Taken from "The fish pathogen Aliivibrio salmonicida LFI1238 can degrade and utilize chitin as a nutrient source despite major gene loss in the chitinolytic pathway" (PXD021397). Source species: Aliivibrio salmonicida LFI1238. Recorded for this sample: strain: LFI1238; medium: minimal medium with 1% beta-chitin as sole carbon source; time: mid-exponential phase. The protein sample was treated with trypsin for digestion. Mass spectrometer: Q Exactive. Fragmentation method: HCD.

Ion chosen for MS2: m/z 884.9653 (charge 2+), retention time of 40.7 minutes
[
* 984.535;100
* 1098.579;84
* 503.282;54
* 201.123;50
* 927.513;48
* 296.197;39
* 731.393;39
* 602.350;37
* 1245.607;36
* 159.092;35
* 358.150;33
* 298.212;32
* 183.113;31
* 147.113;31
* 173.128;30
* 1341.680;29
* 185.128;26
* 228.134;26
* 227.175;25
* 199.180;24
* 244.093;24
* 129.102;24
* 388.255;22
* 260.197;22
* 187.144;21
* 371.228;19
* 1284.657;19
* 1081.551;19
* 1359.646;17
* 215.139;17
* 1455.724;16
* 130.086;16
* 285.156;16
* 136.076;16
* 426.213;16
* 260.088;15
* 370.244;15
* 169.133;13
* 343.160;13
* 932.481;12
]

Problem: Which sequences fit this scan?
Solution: VTINGWNGPVEVDQIK, 99%

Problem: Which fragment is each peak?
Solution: y1 147.113, y2 260.197, y3 388.255, y4 503.282, y5 602.350, y6 731.393, y8 927.513, y9 984.535, y10 1098.579, y11 1284.657, y12 1341.680, y13 1455.724, b2 201.123, y1-H2O 129.102, y1-NH3 130.086, y3-H2O 370.244, y3-NH3 371.228, y10-NH3 1081.551, b2-H2O 183.113, b3-H2O 296.197, a2 173.128, internal TI-CO 187.144, internal TI 215.139, internal IN 228.134, internal DQ 244.093, internal ING 285.156, internal VDQ 343.160, internal NGW 358.150, imm W 159.092

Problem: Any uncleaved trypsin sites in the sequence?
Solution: Missed sites: 0.

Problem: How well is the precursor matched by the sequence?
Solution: We calculate m/z 884.9651, so the error is +0.3 ppm.

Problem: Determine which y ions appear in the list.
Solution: y1, y2, y3, y4, y5, y6, y8, y9, y10, y11, y12 and y13.

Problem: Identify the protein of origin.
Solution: Uracil phosphoribosyltransferase (upp, B6EJU2), residues 52 to 67.